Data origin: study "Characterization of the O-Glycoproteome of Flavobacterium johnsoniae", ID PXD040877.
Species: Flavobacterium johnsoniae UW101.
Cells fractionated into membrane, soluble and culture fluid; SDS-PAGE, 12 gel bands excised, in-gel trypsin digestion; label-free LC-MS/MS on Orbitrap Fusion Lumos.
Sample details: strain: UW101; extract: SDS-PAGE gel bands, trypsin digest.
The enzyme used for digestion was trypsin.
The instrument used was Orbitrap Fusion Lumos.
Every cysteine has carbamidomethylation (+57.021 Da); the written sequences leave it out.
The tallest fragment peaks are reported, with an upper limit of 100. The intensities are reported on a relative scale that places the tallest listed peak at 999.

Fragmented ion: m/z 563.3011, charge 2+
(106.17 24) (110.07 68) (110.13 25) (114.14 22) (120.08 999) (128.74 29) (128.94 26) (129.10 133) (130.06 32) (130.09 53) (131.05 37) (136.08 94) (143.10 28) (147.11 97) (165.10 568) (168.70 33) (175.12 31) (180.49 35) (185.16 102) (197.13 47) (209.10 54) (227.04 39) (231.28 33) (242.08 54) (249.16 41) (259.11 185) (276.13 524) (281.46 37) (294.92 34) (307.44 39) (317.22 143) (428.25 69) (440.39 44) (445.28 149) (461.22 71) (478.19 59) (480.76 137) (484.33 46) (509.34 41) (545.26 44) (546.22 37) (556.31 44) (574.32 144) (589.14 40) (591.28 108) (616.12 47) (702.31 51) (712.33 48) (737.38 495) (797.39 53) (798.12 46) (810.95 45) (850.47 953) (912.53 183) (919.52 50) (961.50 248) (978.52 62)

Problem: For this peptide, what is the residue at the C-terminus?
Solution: K (lysine).

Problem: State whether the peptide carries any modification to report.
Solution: No, there is none to report.

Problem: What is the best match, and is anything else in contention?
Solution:
* FQLYEQGIK - 0.99

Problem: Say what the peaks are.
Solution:
y1 147.11
y3 317.22
y4 445.28
y5 574.32
y6 737.38
y7 850.47
y8 978.52
b2 276.13
y1-H2O 129.10
y1-NH3 130.09
y4-NH3 428.25
y5-H2O 556.31
y8-NH3 961.50
y8-H2O(2+) 480.76
b2-NH3 259.11
YEQG internal 478.19
imm F 120.08
imm Y 136.08

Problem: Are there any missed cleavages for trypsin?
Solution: No missed cleavages.

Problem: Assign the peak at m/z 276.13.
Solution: Peak m/z 276.13 -> b2: the first 2 residues (FQ), charge 1+.

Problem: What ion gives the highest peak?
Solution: Assignment for m/z 120.08: imm F, i.e. the immonium ion of phenylalanine.

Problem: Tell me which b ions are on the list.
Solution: b2.